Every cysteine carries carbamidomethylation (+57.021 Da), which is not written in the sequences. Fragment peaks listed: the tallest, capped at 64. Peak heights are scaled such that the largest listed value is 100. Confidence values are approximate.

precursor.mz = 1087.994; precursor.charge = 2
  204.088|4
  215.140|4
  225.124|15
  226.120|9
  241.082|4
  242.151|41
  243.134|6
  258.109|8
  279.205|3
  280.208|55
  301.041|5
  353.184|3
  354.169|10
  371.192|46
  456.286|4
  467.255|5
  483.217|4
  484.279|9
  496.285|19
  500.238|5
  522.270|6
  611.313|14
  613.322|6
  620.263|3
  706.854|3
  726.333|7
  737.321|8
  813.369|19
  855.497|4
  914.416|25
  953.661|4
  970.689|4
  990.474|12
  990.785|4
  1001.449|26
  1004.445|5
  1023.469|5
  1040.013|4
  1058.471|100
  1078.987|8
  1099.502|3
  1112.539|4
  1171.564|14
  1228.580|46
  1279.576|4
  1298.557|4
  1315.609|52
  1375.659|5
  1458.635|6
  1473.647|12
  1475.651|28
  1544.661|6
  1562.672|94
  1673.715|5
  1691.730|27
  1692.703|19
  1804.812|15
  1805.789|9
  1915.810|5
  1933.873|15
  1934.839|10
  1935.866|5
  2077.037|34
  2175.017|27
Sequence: LQELESCSGLGSTSDDTDVR[+6.0201] - 0.99
PTMs: a heavy SILAC label on R20 | Intensity explained: 78% | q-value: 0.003 | From protein: GTPase-activating protein and VPS9 domain-containing protein 1 (GAPVD1, Q14C86) | Species: Homo sapiens | Neutral mass: 2173.973 Da | Order not fixed by the main ion series: L1-Q2, T17-D18, V19-R20
Explained peaks: 1058.471: y(10)+, 1562.672: y(15)+, 280.208: y(2)+, 1315.609: y(13)+, 1228.580: y(12)+, 371.192: b(3)+, 242.151: b(2)+, 1475.651: y(14)+, 1691.730: y(16)+, 1001.449: y(9)+, 914.416: y(8)+, 813.369: y(7)+, 496.285: y(4)+, 225.124: b(2)-NH3+, 1933.873: y(18)+, 1804.812: y(17)+, 611.313: y(5)+, 1171.564: y(11)+, 354.169: b(3)-NH3+, 484.279: b(4)+, 1078.987: prec-H2O++, 258.109: int. QE, 726.333: y(6)+, 243.134: int. EL, 1458.635: y(14)-NH3+, 613.322: b(5)+, 1544.661: y(15)-H2O+, 500.238: int. QELE, 1915.810: y(18)-H2O+, 467.255: b(4)-NH3+, 1673.715: y(16)-H2O+, 1004.445: b(9)+, 456.286: a(4)+, 215.140: int. EL-CO, 1099.502: b(10)-H2O+, 353.184: b(3)-H2O+

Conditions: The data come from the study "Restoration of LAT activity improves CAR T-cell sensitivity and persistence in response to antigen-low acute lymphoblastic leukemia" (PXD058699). This sample is of Homo sapiens origin. The protease used was trypsin. The spectra were recorded on Q Exactive HF-X. These are deconvoluted peaks, so an ion of higher charge, the precursor included, can appear at its 1+ m/z.